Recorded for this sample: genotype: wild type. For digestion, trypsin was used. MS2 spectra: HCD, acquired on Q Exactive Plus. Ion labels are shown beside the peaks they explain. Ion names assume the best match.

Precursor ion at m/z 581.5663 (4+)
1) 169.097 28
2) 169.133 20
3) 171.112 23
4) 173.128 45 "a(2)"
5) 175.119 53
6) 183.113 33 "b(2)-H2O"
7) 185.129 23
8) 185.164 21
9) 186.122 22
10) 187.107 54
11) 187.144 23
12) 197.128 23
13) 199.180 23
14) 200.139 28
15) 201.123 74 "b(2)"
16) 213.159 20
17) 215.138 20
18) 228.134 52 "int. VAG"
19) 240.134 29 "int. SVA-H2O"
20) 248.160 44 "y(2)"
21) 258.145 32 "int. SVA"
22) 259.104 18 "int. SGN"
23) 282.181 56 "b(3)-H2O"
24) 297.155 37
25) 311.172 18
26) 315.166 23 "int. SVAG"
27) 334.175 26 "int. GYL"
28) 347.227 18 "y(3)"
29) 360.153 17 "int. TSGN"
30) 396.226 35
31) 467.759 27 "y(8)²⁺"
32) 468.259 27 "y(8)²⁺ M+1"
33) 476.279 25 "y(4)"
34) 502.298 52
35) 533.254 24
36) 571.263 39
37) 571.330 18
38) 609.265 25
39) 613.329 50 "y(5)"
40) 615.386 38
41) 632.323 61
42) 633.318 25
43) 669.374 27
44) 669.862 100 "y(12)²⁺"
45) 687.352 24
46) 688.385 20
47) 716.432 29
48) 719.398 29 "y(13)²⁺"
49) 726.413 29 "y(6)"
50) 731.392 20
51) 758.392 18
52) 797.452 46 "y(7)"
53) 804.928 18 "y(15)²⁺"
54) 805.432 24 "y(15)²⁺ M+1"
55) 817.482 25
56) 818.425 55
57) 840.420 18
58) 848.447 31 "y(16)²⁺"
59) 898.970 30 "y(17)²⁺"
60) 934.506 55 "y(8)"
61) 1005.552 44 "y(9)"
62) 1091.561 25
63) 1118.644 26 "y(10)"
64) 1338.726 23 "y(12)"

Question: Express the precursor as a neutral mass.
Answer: Mass (neutral) 2322.236 Da, computed as (m/z − 1.00728) × 4.

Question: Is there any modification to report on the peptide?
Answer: Yes, as follows: deamidation on Q20.

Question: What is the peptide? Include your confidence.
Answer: ISVAGVTSGNVGYLAHAIHQ(+0.98)VTK
Match probability: 98%